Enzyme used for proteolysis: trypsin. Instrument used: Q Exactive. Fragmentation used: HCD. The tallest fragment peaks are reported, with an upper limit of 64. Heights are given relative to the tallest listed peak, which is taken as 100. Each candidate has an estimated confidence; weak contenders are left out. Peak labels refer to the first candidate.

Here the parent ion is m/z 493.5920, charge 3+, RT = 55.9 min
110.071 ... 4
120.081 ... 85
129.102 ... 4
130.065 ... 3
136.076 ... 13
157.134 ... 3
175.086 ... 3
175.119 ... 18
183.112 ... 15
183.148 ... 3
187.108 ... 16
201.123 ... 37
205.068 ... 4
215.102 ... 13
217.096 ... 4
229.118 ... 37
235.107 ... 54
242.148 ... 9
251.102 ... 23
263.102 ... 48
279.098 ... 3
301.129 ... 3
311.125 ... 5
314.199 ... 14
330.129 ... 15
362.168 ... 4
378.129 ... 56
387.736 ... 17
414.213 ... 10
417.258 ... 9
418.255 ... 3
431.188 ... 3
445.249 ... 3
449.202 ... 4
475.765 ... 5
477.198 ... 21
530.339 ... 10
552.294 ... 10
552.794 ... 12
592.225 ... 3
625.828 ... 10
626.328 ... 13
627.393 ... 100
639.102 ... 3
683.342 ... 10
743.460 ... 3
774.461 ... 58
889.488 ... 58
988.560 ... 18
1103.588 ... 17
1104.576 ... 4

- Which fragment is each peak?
  120.081  immonium F
175.119  y1
187.108  internal DV-CO
201.123  a2
215.102  internal DV
229.118  b2
235.107  internal DF-CO
263.102  internal DF
314.199  y5(2+)
330.129  internal DVD
362.168  internal FDV
378.129  internal DFD
387.736  y6(2+)
417.258  y3
445.249  y7(2+)
477.198  internal DFDV
530.339  y4
552.294  y9(2+)
552.794  y9(2+) 13C
625.828  y10(2+)
626.328  y10(2+) 13C
627.393  y5
683.342  y11(2+)
774.461  y6
889.488  y7
988.560  y8
1103.588  y9

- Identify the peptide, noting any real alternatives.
    IDFDVDFPINKR [confident, 99%]